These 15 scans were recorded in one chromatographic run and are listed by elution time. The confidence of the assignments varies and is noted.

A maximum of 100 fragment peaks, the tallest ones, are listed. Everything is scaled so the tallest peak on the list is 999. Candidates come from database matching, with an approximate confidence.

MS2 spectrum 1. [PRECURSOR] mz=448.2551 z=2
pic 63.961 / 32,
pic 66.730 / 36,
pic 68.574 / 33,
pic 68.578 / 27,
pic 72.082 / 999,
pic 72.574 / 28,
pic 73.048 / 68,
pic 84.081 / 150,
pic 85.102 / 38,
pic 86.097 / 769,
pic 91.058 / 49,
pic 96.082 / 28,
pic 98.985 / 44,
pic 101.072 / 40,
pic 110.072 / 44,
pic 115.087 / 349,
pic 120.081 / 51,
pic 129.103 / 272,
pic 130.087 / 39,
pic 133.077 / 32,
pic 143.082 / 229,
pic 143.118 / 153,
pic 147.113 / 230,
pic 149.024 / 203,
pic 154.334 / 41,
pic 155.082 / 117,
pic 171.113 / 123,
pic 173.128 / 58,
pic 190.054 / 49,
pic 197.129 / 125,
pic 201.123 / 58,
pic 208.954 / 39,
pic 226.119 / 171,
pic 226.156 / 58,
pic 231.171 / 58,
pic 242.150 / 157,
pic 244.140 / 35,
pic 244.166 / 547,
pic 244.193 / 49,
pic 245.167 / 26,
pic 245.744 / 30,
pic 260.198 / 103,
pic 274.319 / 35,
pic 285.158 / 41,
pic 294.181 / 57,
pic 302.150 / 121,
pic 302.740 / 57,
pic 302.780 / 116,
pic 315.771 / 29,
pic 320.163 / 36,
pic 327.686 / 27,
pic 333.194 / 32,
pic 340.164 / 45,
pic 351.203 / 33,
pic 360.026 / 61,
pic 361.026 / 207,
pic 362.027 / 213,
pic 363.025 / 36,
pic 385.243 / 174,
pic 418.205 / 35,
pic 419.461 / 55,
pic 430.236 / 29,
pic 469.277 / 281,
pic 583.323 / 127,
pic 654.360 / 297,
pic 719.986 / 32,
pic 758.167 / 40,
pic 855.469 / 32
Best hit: KPSNQPPK - uncertain, 55%
Fragment assignments:
ion	m/z
Imm-K-NH3	84.081
Imm-Q	101.072
y1-H2O	129.103
y1-NH3	130.087
y1	147.113
b2	226.156
y2	244.166
y4	469.277
y5	583.323

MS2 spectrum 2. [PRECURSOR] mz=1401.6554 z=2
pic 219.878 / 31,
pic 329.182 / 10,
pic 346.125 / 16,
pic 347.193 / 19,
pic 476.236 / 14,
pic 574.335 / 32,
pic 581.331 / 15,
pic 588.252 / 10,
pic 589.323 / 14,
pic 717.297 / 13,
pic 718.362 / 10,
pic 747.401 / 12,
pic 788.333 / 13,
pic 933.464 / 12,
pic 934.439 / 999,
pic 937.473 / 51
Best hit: unknown

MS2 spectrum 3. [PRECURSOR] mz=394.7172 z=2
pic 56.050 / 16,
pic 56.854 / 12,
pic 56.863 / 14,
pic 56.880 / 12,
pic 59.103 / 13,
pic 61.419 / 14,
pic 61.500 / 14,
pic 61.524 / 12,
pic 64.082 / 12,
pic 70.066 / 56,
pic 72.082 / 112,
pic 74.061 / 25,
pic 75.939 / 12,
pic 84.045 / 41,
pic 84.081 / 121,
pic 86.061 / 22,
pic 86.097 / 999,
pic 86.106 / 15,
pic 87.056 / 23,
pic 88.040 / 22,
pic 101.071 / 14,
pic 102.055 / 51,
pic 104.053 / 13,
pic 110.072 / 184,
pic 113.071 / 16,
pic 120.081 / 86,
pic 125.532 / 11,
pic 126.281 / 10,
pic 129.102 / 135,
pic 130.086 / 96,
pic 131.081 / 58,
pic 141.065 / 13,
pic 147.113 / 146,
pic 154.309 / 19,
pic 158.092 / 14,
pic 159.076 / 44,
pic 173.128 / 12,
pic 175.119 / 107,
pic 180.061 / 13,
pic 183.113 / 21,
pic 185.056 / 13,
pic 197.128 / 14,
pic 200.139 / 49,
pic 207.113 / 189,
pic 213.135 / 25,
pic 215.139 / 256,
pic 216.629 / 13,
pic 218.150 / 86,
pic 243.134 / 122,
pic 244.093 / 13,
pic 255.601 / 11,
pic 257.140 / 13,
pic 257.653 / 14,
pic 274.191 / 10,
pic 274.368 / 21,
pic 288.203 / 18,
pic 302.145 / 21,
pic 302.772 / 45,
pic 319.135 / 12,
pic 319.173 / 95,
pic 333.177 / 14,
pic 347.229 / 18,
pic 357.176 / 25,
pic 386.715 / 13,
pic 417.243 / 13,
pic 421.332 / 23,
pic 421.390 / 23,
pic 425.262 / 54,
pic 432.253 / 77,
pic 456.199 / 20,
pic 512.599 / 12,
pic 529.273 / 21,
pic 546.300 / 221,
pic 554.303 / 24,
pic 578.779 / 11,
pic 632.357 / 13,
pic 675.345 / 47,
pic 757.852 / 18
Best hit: LENLGSR - favoured, 70%
Fragment assignments:
ion	m/z
Imm-E-H2O	84.045
Imm-L/I	86.097
Imm-N	87.056
Imm-E	102.055
y1-NH3	158.092
y1	175.119
a2	215.139
y4++	216.629
b2	243.134
int. EN	244.093
y3-NH3	302.145
y3	319.173
b3	357.176
y4	432.253
y5-NH3	529.273
y5	546.300
y6	675.345

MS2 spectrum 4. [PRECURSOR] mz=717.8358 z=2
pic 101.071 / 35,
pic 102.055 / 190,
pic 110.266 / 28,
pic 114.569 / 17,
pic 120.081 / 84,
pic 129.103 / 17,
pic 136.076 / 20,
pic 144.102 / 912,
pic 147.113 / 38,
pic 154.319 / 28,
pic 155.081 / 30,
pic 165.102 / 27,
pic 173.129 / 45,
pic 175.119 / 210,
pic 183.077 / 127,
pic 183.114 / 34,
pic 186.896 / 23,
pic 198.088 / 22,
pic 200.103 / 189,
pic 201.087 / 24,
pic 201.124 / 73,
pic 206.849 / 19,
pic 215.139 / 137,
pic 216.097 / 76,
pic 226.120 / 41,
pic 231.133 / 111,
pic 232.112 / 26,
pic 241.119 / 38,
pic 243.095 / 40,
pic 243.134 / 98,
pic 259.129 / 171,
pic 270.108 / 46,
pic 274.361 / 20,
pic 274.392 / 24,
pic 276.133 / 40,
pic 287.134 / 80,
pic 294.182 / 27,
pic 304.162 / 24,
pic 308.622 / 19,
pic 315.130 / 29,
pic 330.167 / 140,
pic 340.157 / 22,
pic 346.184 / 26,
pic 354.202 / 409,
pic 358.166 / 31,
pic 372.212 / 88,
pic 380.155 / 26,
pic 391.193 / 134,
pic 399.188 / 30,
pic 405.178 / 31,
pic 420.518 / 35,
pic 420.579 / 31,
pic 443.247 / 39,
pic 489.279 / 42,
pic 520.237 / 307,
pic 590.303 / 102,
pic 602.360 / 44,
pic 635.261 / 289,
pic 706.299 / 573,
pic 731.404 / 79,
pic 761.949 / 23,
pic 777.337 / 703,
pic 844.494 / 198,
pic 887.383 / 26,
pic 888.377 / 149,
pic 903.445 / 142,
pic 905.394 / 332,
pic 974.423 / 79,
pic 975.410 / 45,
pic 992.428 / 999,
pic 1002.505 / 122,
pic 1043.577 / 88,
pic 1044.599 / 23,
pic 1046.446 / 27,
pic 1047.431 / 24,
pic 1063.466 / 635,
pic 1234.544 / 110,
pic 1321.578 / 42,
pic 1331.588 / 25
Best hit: no reliable match

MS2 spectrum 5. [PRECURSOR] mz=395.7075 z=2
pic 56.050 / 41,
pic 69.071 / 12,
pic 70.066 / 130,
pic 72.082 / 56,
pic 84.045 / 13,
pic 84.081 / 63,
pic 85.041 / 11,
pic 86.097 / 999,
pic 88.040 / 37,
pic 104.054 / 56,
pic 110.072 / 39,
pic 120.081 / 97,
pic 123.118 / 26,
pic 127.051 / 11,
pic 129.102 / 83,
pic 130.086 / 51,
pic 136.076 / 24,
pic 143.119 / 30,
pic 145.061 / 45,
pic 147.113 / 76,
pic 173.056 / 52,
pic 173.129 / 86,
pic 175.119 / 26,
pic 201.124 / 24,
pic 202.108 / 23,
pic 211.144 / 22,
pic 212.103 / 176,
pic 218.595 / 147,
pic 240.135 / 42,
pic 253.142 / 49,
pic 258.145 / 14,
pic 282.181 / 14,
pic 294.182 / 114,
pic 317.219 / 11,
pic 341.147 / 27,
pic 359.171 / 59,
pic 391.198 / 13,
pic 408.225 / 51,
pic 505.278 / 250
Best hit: DGLPNFK - probable, 90%
Elemental formula: C36H55N9O11
Precursor mass error: -2.1 ppm
Bonds covered: 5 of 6
Residues whose order the peaks leave open: D1-G2
Fragment assignments:
ion	m/z
Imm-P	70.066
Imm-K-NH3	84.081
Imm-L/I	86.097
a1	88.040
Imm-F	120.081
y1-H2O	129.102
y1-NH3	130.086
a2	145.061
y1	147.113
b2	173.056
int. LP	211.144
int. PN	212.103
y4++	253.142
a3	258.145
y2	294.182
int. PNF	359.171
y3-NH3	391.198
y3	408.225
y4	505.278

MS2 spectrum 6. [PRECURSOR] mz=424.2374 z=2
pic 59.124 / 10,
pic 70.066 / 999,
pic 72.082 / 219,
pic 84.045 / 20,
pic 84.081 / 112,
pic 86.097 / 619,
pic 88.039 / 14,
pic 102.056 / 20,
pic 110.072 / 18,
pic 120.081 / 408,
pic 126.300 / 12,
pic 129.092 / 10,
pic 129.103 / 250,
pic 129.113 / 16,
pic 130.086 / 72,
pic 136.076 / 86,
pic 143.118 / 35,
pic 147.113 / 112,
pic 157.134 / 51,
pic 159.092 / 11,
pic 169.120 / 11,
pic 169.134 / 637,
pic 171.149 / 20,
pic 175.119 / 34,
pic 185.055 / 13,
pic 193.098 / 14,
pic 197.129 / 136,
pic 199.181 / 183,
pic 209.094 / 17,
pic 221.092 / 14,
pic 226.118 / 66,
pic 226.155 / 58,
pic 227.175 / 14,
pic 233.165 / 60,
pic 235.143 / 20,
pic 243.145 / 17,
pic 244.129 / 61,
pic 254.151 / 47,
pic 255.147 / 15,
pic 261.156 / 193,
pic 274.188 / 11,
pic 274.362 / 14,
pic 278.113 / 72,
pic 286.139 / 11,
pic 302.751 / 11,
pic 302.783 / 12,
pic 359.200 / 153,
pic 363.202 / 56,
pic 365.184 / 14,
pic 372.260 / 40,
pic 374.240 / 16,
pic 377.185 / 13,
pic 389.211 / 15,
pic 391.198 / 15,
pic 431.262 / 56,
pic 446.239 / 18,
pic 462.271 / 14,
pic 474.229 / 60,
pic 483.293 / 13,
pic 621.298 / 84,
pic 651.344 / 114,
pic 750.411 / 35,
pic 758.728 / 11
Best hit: unassigned

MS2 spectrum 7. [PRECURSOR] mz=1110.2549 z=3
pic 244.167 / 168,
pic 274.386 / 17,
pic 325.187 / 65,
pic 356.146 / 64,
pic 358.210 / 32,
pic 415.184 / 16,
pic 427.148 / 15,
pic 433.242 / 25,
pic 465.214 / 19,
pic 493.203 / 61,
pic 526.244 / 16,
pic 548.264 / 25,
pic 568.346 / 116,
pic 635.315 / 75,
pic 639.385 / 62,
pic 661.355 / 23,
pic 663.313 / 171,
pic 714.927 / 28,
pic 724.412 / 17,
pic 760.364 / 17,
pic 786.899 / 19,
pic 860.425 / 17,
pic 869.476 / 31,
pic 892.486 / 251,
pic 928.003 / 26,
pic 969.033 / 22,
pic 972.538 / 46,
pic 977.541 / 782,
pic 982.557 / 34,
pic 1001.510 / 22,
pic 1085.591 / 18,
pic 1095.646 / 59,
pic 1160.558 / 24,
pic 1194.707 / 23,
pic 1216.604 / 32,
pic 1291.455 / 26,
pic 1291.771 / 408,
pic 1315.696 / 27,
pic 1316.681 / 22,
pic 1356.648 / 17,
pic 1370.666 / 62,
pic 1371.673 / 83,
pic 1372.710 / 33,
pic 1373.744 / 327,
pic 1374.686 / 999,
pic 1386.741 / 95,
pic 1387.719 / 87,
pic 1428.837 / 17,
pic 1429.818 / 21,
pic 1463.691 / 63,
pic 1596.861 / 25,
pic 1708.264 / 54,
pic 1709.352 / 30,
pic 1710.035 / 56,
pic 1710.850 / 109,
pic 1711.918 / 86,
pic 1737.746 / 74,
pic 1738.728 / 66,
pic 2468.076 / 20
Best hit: no reliable match

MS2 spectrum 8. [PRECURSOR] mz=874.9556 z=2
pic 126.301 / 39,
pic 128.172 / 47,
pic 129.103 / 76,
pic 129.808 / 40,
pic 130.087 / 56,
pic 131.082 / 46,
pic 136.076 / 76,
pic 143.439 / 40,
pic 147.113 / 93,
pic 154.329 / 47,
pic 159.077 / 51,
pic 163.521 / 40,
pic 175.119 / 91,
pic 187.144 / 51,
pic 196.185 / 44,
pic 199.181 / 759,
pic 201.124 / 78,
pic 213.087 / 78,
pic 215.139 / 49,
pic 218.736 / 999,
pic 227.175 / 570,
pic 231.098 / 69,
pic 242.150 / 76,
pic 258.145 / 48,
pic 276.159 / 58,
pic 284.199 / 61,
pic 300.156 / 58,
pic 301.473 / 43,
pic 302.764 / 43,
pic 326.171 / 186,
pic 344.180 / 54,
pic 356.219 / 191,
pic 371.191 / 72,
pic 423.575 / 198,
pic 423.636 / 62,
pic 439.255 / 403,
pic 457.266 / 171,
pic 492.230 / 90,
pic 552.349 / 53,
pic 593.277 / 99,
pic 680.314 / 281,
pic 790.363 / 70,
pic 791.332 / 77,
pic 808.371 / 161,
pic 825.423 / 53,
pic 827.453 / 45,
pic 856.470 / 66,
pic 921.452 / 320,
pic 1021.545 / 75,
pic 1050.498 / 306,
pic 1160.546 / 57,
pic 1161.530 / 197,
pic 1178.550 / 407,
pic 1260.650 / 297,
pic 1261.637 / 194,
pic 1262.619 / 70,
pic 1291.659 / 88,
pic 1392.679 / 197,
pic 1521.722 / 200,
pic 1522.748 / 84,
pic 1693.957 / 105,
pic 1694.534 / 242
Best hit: unknown

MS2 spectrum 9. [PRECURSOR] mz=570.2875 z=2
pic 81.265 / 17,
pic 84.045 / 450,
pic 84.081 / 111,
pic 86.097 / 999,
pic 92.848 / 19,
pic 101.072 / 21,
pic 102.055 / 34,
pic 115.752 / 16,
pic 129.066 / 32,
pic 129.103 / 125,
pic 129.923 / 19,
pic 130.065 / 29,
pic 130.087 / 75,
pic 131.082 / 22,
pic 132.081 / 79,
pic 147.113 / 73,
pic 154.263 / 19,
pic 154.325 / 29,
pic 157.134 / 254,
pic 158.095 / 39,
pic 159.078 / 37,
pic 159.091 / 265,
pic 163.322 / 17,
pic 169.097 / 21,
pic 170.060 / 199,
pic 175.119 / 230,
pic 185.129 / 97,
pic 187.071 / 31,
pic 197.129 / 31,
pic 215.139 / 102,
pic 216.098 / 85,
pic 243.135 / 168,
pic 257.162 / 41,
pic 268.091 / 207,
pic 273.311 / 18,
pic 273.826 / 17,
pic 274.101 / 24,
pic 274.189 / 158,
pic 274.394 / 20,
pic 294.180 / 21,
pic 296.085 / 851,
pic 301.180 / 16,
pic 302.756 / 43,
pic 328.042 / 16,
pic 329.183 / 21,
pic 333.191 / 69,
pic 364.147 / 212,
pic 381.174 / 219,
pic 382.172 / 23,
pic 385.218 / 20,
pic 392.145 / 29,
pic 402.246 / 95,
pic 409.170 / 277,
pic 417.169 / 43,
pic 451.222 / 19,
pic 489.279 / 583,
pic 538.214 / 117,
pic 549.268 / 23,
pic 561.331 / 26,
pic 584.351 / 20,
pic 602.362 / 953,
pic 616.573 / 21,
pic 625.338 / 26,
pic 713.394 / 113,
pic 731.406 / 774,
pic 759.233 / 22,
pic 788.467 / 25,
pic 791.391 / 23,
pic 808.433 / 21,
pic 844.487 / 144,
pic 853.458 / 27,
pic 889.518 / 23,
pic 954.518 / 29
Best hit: unidentified

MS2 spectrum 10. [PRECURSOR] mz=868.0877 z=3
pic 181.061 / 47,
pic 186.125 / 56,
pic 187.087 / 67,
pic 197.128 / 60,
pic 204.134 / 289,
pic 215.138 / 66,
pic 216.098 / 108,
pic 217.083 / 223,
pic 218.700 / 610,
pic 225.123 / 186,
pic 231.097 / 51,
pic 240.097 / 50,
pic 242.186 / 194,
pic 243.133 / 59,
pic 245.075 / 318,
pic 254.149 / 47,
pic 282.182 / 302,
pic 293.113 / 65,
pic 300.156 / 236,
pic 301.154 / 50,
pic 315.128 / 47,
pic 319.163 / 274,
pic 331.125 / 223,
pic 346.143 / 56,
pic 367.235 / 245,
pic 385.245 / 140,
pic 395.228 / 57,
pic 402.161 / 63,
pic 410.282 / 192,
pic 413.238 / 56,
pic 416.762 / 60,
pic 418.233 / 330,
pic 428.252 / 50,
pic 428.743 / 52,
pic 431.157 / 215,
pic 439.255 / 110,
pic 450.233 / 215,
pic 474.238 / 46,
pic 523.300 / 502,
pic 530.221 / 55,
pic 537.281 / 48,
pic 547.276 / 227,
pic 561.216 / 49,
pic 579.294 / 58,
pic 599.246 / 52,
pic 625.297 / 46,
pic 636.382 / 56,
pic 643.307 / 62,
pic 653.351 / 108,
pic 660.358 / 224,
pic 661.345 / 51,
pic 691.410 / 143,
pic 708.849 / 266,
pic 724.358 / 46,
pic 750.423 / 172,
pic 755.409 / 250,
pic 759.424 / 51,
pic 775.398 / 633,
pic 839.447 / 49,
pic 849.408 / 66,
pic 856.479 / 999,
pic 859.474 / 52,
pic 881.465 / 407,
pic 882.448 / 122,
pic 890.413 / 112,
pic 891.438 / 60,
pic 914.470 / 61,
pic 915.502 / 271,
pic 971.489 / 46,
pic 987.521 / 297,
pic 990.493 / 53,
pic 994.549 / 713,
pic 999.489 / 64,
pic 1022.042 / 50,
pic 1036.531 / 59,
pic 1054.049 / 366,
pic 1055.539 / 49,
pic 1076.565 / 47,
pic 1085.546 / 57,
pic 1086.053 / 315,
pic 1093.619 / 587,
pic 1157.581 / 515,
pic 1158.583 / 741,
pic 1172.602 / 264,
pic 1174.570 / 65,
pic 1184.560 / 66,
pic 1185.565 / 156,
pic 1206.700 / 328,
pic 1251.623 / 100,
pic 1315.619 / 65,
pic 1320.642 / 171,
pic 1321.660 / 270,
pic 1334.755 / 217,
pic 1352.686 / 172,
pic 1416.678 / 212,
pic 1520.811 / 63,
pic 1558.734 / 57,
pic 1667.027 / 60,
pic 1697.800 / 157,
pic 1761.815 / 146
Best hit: unidentified

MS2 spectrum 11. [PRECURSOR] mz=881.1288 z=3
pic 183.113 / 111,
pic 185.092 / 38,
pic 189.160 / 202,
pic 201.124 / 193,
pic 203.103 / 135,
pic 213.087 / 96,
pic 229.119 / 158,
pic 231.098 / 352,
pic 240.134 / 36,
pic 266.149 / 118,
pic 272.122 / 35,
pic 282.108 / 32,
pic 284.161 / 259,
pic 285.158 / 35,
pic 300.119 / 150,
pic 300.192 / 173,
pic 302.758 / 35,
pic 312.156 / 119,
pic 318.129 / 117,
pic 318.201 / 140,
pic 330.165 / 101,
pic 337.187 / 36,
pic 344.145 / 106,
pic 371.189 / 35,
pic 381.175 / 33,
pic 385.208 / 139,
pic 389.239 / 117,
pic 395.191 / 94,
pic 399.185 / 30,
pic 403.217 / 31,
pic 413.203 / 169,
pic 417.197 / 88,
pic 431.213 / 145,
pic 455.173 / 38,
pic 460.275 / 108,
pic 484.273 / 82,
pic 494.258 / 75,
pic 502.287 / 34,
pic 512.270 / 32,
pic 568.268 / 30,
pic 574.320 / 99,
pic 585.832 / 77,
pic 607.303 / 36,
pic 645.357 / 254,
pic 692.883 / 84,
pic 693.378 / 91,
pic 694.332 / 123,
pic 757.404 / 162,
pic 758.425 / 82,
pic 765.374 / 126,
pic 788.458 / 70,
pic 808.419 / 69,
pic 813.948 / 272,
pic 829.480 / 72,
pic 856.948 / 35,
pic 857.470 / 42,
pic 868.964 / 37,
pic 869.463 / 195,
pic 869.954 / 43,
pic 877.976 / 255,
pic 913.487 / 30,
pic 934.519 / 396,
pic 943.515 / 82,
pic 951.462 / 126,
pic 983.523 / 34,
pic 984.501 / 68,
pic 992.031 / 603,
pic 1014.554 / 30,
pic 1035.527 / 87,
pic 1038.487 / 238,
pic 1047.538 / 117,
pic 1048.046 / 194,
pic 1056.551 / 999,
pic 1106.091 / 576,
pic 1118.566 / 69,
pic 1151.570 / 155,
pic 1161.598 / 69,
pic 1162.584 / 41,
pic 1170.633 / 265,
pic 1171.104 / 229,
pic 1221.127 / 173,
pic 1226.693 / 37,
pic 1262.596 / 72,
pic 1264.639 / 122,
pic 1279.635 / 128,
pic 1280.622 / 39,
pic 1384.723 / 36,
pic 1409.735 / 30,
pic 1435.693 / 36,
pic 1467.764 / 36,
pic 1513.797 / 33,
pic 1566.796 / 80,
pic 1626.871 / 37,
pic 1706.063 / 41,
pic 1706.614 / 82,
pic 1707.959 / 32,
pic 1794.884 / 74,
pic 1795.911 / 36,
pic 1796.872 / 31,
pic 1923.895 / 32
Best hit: no confident match
Part of the spectrum fits: LDVGVQLSWASGTSNTK (2+, m/z 881.95): b2 229.119, b4 385.208, b5 484.273, y6 607.303, y7 694.332, y8 765.374, y10 1038.487, y11 1151.570, y12 1279.635

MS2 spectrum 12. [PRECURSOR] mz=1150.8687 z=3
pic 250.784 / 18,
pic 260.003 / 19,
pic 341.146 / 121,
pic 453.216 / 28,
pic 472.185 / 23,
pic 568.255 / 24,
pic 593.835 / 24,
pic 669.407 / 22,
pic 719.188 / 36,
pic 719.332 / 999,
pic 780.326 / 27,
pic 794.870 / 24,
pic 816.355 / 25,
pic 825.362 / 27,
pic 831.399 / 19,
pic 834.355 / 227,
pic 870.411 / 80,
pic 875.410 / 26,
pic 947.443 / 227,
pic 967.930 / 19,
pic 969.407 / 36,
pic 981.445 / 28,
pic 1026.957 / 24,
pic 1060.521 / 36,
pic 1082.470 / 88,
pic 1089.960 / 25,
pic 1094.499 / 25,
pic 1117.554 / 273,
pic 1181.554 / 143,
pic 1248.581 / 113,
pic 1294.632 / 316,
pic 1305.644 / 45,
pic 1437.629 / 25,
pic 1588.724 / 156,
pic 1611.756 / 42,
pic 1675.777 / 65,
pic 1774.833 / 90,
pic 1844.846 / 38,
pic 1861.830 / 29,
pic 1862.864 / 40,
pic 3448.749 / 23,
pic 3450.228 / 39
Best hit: unknown

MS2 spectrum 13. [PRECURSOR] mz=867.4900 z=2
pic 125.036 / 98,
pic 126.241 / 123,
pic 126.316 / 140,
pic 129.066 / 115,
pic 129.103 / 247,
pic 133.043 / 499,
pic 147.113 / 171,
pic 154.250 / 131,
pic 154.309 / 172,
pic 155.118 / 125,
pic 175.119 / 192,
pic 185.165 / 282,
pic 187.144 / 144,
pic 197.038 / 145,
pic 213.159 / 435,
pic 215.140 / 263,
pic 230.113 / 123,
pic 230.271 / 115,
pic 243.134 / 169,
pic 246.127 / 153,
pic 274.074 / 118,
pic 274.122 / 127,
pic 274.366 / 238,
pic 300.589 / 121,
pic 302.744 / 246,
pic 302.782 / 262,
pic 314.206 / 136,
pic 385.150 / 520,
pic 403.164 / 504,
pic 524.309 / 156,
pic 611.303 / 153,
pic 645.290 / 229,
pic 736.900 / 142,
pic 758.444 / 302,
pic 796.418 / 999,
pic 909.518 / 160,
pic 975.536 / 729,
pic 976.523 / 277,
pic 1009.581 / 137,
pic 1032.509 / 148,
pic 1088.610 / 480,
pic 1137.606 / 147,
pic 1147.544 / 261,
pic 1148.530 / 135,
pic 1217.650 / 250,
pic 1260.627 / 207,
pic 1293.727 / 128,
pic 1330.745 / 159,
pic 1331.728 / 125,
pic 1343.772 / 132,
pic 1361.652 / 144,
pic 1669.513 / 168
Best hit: no confident match

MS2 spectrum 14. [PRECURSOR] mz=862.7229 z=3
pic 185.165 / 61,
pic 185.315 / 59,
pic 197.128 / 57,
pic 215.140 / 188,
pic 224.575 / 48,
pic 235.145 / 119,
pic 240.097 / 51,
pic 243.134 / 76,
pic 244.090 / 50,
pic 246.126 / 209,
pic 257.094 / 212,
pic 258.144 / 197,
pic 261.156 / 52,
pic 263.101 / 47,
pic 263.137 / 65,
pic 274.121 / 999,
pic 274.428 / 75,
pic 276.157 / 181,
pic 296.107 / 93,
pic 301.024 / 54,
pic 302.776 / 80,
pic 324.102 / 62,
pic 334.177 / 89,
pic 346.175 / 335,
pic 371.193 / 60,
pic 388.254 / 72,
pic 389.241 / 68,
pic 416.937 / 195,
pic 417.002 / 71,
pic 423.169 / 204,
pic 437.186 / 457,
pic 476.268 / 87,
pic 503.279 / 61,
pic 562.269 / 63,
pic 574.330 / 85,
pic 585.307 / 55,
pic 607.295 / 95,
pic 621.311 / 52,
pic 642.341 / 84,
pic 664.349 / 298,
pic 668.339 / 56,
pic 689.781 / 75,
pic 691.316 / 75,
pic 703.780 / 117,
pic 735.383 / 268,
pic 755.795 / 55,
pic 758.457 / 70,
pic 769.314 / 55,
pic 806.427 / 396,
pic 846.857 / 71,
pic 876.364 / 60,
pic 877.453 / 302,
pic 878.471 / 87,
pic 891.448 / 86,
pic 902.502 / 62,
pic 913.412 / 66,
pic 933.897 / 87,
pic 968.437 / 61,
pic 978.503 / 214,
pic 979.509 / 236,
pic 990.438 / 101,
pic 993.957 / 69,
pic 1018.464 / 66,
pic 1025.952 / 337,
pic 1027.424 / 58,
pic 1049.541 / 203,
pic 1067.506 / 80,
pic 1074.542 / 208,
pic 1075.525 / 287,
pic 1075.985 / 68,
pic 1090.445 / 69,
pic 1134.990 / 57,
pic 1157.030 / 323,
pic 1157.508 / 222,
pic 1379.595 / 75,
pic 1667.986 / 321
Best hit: not identified

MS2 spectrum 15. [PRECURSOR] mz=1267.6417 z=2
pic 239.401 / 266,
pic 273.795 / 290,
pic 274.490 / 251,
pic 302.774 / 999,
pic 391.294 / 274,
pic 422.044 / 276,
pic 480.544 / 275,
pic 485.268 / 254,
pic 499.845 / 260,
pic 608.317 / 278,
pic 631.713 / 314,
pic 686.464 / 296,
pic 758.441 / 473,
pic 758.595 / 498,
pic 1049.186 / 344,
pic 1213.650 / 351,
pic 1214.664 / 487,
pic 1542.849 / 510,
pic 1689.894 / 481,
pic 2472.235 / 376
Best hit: none found

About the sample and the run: The sample was prepared from Drosophila melanogaster. Sample details: material: flight muscle. The digest was prepared with trypsin. The instrument in this experiment was Q Exactive HF; ions were fragmented by HCD.